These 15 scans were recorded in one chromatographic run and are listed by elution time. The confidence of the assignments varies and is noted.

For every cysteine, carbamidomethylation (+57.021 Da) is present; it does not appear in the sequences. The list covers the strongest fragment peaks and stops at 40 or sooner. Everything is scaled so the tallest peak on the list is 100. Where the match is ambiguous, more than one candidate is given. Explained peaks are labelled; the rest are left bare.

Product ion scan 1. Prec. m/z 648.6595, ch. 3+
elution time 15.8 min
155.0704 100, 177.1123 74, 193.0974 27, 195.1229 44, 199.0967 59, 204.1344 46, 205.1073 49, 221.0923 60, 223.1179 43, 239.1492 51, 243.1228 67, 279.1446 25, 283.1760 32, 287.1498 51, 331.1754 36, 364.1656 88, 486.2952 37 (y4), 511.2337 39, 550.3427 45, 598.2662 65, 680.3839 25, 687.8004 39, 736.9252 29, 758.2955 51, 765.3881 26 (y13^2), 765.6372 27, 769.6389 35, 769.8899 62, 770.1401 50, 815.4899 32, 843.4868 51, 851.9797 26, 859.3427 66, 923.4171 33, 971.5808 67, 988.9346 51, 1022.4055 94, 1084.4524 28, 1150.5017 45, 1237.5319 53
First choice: IEGDRVVCAAYSHELPK, 0.60; another sequence or form, 0.40

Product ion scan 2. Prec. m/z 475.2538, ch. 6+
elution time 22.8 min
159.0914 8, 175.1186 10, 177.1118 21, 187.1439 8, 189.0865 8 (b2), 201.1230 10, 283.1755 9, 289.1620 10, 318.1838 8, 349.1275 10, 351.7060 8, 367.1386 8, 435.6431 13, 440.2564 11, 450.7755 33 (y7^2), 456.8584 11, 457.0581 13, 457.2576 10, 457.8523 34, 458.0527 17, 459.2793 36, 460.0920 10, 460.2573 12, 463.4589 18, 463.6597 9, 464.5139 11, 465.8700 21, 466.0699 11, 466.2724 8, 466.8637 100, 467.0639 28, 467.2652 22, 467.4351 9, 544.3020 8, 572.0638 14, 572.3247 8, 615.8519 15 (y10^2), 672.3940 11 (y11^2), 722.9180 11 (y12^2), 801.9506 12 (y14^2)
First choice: STPHGKQVMMFSATLSKDIRPVCKK, 0.90
Modified residues: only the fixed ones
Matched intensity: 14%
Cleavages seen: 6 of 24
Order taken from the database: S1-T2, P3-F11, S12-A13, S16-D18, I19-K25

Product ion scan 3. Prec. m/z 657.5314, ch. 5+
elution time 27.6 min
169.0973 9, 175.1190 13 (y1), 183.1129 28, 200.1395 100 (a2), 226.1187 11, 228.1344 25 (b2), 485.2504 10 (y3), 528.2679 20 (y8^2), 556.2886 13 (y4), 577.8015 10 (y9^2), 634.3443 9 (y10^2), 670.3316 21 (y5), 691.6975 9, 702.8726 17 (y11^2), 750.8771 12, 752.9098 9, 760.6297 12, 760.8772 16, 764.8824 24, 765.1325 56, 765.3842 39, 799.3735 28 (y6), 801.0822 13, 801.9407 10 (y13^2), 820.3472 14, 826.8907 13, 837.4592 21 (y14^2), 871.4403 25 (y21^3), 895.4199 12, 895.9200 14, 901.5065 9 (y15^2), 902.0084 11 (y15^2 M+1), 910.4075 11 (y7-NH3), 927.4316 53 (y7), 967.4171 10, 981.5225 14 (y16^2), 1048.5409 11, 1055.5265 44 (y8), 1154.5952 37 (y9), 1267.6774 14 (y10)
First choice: NLGSGDKPDYFQCKAVVHIVKQENAFYR, 0.99
Modified residues: only the fixed ones
Matched intensity: 62%
Cleavages seen: 16 of 27
Order taken from the database: N1-L2, G3-K7, P8-Q12, F26-Y27

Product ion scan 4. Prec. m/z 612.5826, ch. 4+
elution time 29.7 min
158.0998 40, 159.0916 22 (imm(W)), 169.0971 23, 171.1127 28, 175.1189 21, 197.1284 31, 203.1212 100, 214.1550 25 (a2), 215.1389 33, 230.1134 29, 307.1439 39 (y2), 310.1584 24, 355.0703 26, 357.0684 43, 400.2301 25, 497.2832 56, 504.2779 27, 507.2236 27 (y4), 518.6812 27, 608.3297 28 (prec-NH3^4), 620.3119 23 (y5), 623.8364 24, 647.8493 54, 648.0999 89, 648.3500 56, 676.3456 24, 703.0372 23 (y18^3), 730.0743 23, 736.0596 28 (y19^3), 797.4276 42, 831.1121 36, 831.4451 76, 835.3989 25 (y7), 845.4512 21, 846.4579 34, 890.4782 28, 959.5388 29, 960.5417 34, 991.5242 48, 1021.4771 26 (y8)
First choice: QIVSGSRDKTIKLWNTLAECK, 0.90
Modified residues: only the fixed ones
Matched intensity: 19%
Cleavages seen: 7 of 20
Order taken from the database: Q1-I2, S4-L13, N15-T16, A18-E19, C20-K21

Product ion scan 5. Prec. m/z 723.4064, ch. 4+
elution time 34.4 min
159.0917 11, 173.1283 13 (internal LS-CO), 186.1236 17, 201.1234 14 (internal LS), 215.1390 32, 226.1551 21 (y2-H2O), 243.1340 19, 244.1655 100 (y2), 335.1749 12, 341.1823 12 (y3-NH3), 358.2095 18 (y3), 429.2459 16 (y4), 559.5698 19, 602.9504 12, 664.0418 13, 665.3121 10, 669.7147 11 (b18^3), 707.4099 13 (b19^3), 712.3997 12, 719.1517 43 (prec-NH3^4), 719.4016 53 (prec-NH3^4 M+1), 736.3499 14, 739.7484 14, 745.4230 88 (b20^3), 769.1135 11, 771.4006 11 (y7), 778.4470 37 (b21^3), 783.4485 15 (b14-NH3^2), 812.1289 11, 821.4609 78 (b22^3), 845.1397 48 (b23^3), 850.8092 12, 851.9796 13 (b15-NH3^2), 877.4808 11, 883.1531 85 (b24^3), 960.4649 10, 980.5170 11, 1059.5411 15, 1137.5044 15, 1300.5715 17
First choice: IARIAREAGVERFIHLSSLNVEANPK, 0.90
Modified residues: none
Matched intensity: 70%
Cleavages seen: 7 of 25
Order taken from the database: I1-S18, P25-K26

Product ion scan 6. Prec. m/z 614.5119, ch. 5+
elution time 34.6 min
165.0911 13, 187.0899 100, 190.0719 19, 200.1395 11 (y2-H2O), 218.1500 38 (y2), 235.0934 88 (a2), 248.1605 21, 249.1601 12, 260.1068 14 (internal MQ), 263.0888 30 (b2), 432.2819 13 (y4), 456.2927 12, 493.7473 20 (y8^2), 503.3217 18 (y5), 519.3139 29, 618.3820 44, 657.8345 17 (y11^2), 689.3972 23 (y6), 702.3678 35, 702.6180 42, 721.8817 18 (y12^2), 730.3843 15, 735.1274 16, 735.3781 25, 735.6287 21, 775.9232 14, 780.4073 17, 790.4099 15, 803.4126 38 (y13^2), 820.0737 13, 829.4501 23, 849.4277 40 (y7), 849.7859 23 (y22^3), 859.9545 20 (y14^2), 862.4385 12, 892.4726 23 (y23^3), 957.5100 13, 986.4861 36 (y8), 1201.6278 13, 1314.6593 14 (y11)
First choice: MMMQSGRKATEVIYKNTLHCWATIAK, 0.99
Modified residues: only the fixed ones
Matched intensity: 48%
Cleavages seen: 13 of 25
Order taken from the database: S5-V12, N16-L18, T23-I24, A25-K26

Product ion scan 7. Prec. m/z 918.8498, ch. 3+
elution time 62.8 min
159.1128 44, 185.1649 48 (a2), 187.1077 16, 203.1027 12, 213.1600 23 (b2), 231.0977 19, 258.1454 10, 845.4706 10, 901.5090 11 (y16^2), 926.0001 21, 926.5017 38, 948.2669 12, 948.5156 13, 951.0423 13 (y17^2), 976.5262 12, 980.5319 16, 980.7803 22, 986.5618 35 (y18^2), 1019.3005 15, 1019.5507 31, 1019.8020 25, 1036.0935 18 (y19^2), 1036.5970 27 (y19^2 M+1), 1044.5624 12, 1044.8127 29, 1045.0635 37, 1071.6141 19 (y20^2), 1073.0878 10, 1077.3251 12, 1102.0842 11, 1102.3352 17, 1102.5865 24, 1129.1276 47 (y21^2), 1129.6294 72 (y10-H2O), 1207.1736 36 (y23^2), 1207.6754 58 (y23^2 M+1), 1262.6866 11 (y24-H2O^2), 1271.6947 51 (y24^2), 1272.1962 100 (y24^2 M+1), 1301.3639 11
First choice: VIEGVDAVAVILGTRNKLEATTELSR, 0.90
Modified residues: none
Matched intensity: 54%
Cleavages seen: 8 of 25
Order taken from the database: V1-I2, G4-V5, I11-R26

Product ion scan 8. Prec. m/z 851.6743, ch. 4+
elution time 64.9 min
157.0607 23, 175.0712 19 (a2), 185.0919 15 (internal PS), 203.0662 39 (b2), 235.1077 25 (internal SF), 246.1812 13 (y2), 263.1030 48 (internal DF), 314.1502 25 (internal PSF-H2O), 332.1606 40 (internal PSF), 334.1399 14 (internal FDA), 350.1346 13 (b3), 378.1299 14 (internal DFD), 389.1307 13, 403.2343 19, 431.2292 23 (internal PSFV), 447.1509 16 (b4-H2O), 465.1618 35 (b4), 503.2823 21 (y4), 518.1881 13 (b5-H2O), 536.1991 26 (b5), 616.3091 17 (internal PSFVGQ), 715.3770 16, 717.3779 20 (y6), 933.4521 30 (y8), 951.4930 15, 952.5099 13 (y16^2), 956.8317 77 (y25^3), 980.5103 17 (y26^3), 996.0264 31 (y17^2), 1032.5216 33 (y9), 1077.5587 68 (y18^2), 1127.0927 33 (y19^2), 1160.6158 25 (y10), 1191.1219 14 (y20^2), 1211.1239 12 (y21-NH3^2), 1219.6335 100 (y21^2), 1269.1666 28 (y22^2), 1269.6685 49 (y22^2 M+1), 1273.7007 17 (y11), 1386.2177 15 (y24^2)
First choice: SDFDAPSFVGQVYSCTLQKLKVTDVDQEVK, 0.99
Modified residues: only the fixed ones
Matched intensity: 92%
Cleavages seen: 19 of 29
Order taken from the database: S1-D2, S7-F8, C15-K19, T23-D24, V25-D26, Q27-E28, V29-K30

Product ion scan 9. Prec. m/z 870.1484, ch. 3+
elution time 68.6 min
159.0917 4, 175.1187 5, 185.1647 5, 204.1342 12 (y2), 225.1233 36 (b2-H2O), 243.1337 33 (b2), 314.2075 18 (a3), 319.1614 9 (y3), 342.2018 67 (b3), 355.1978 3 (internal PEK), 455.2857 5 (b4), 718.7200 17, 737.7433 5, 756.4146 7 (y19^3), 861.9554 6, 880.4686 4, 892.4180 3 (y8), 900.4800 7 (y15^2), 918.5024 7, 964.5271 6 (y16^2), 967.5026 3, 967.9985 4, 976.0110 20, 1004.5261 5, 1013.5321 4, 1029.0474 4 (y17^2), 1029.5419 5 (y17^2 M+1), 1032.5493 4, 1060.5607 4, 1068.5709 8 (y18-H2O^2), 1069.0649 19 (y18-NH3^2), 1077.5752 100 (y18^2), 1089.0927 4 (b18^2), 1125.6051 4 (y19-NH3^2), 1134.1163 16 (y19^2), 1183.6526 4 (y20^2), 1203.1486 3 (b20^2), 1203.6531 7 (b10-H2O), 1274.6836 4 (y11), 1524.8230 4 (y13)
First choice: (ac)-SLVIPEKFQHILRIMNTNIDGK, 0.99
Modified residues: acetylation on the N-terminus
Matched intensity: 80%
Cleavages seen: 12 of 21
Order taken from the database: S1-L2, F8-Q9, H10-I11, L12-I14, M15-N18, G21-K22

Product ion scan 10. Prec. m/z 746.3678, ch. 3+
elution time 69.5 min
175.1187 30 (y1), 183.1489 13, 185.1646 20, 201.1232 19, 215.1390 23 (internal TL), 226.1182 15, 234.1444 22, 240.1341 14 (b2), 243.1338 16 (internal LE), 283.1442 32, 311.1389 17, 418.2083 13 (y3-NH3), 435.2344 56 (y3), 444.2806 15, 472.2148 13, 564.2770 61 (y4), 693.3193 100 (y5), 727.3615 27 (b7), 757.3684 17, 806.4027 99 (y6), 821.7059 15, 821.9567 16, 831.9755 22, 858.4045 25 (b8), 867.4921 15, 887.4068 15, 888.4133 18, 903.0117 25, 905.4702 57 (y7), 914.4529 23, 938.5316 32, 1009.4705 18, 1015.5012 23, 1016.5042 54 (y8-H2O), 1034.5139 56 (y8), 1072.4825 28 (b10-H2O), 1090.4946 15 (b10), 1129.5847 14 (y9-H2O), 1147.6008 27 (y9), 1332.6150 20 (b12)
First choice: (pyro)-QKSTEAVMMTLEVLEEPYR, 0.99
Modified residues: cyclisation to pyroglutamate on the N-terminus
Matched intensity: 64%
Cleavages seen: 11 of 18
Order taken from the database: Q1-K2, S3-V7, M9-T10, P17-Y18

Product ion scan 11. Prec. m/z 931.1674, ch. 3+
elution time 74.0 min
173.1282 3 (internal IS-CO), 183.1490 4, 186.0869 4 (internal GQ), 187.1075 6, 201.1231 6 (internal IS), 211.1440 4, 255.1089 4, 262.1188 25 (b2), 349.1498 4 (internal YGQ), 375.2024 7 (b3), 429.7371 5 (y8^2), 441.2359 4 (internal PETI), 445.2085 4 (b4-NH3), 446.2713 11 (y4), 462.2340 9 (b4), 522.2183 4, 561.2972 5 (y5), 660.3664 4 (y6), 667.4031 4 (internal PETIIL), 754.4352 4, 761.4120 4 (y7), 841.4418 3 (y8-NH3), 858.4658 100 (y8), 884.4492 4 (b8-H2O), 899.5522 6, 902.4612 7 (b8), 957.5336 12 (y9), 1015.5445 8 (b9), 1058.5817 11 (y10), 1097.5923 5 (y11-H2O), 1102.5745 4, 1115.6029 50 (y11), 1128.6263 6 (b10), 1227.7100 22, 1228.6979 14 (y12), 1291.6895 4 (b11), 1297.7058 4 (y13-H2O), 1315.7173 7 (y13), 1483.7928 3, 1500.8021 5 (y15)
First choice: FNISPETIILYGQSIGTVPTVDLASR, 0.99
Modified residues: none
Matched intensity: 85%
Cleavages seen: 17 of 25
Order taken from the database: F1-N2, P5-I8, G12-Q13, L23-R26

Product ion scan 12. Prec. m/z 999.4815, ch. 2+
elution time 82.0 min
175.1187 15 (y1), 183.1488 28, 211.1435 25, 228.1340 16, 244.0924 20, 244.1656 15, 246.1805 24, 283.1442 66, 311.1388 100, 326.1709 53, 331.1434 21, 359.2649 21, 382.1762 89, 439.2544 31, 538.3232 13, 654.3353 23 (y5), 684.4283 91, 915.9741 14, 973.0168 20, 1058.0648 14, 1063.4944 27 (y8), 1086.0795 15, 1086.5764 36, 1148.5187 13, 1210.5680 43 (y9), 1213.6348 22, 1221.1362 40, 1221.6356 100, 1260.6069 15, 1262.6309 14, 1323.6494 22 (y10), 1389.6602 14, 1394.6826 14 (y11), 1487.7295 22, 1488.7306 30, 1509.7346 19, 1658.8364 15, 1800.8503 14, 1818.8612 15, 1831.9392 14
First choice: TPYQNALFFFDFQFGR, 0.90
Modified residues: none
Matched intensity: 12%
Cleavages seen: 6 of 15
Order taken from the database: T1-N5, F9-D11, F12-G15

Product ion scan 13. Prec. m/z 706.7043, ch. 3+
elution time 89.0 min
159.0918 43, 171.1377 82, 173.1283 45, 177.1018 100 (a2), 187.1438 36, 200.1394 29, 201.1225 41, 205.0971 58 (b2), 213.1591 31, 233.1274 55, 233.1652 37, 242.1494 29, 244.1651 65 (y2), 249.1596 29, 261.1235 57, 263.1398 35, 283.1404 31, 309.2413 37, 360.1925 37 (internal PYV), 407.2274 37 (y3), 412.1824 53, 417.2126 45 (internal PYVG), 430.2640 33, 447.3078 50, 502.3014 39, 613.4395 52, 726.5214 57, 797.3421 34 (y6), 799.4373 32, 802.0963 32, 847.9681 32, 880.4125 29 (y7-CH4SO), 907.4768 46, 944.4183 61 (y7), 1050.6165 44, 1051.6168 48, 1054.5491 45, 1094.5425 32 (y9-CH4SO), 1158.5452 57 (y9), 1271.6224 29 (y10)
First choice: GFLPYVGIITIFM(ox)NEYPK, 0.90
Modified residues: oxidation on M13
Matched intensity: 33%
Cleavages seen: 7 of 17
Order taken from the database: G1-F2, L3-I8, T10-I11, M13-E15, P17-K18

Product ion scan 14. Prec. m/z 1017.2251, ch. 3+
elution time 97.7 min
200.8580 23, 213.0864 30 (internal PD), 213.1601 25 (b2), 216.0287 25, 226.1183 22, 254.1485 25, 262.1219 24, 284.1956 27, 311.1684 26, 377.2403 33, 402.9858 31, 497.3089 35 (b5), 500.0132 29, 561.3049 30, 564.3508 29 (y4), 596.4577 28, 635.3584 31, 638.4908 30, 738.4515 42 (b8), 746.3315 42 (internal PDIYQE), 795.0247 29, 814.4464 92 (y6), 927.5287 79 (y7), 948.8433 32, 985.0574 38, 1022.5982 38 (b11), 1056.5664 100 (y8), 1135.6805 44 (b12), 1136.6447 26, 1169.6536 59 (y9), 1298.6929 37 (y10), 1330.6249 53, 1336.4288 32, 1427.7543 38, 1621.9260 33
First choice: LVGQVLGAVGQLPDIYQELEISYYLLR, 0.90
Modified residues: none
Matched intensity: 49%
Cleavages seen: 11 of 26
Order taken from the database: L1-V2, G3-V5, L6-A8, V9-Q11, P13-Q17, S22-Y23, Y24-R27

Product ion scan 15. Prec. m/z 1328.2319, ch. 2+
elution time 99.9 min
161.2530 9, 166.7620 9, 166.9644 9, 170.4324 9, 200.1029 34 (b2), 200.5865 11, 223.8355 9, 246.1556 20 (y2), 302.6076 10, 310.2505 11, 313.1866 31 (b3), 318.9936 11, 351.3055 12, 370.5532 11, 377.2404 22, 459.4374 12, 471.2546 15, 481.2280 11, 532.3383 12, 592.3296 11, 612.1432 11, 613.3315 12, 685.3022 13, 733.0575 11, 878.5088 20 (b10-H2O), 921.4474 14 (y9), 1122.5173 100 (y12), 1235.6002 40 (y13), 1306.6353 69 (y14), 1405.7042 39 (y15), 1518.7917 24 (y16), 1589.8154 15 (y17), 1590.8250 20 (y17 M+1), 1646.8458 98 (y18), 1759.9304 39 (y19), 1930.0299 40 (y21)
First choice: AQLLTAGAGLLGALVAIGGSGVTSAMEAR, 0.90
Modified residues: none
Matched intensity: 72%
Cleavages seen: 13 of 28
Order taken from the database: A1-Q2, L4-A8, G9-L10, G18-S20, G21-E27, A28-R29

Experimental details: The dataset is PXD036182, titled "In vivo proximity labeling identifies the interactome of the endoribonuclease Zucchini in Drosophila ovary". The origin of the sample is Drosophila melanogaster. Recorded for this sample: material: ovary; genotype: transgenic Zucchini-TurboID; treatment: bait: Zucchini-TurboID; extract: streptavidin-enriched biotinylated peptides. Digest: trypsin. Instrument = Orbitrap Eclipse; fragmentation = HCD.